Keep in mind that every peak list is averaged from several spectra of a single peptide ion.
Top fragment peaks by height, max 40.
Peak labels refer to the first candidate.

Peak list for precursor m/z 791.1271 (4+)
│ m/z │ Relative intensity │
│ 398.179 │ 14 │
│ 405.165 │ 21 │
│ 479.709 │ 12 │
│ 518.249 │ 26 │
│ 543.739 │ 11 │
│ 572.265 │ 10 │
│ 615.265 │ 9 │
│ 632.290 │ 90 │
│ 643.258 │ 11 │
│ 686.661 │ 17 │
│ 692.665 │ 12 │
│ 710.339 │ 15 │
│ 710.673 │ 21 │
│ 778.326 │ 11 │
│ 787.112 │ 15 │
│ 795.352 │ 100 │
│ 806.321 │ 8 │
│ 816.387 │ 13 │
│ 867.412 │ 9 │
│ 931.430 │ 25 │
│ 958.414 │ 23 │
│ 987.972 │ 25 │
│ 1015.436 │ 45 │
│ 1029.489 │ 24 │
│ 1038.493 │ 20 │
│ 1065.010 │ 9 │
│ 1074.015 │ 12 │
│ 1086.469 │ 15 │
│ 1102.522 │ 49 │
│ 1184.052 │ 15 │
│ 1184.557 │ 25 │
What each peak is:
| m/z | ion |
|---|---|
| 405.165 | y3 +DDR |
| 518.249 | y4 +L |
| 632.290 | y5 +N |
| 795.352 | y6 +Y |
| 398.179 | y6 2+ |
| 958.414 | y7 +Y |
| 479.709 | y7 2+ |
| 1015.436 | y8 +G |
| 1086.469 | y9 +A |
| 543.739 | y9 2+ |
| 1029.489 | b8 |
| 572.265 | b9 2+ +N |
| 931.430 | b16 2+ |
| 987.972 | b17 2+ +L |
| 1038.493 | b18 2+ +T |
| 692.665 | b18 3+ |
| 1074.015 | b19 2+ +A |
| 1102.522 | b20 2+ +G |
| 1184.052 | b21 2+ +Y |
| 615.265 | y5-NH3 |
| 778.326 | y6-NH3 |
| 1065.010 | b19-H2O 2+ |
| 1184.557 | b21 2+ iso1 |
Plausible peptides: {"VSGIHWWYNVPNHAAELTAGYYNLDDR": 0.90}
Chemical formula: C145H201N39O42
Intensity explained: 85%
Protein: Beta-amylase (BMY1, P55005)
Protein's organism: Zea mays
Order not shown by the fragments: V1-Y8, V10-E16, D25-R27

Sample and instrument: Taxon: Zea mays. Fragmentation | CID.